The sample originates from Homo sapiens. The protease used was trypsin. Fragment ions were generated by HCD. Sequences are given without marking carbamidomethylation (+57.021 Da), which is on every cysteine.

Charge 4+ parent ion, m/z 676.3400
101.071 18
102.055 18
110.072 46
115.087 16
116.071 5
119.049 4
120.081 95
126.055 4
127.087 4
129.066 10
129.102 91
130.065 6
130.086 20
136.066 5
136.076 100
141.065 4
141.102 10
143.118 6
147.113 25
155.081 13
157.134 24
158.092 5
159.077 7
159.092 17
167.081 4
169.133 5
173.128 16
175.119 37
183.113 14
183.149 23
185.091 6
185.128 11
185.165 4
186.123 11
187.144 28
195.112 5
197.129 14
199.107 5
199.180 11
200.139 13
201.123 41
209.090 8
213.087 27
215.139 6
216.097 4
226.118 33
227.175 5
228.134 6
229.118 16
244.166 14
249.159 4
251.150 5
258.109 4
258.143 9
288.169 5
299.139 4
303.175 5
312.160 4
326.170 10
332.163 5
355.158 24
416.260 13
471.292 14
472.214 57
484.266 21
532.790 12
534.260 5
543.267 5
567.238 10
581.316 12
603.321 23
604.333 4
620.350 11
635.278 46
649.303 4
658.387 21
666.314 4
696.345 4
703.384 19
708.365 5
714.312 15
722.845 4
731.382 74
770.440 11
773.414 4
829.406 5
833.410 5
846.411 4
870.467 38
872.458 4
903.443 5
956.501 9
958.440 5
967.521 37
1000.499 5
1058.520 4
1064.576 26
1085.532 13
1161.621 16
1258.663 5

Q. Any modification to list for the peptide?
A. Nope.

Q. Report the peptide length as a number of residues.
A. A total of 23 residues.

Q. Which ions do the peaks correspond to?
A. 175.119 y1 +R, 416.260 y3 +QL, 658.387 y5 +LE, 773.414 y6 +D, 870.467 y7 +P, 967.521 y8 +P, 484.266 y8++, 1064.576 y9 +P, 532.790 y9++, 1161.621 y10 +P, 581.316 y10++, 1258.663 y11 +P, 703.384 y12++ +F, 603.321 b5, 731.382 b6 +Q, 956.501 b8 +PQ, 1085.532 b9 +E, 543.267 b9++, 649.303 b11++ +PD, 722.845 b12++ +F, 158.092 y1-NH3, 120.081 b2-NH3++, 534.260 b9-H2O++, 326.170 int. PDL, 355.158 int. PQE, 567.238 int. PQEPD, 714.312 int. PQEPDF, 101.071 imm. Q, 102.055 imm. E

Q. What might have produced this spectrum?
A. VREAFQPQEPDFPPPPPDLEQLR
Match probability: 90%

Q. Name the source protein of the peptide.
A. Vinculin (VCL, P18206), residues 831 to 853.

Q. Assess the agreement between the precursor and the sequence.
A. Error -7.1 ppm vs. calculated m/z 676.3448.

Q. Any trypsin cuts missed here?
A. 1, namely after R2.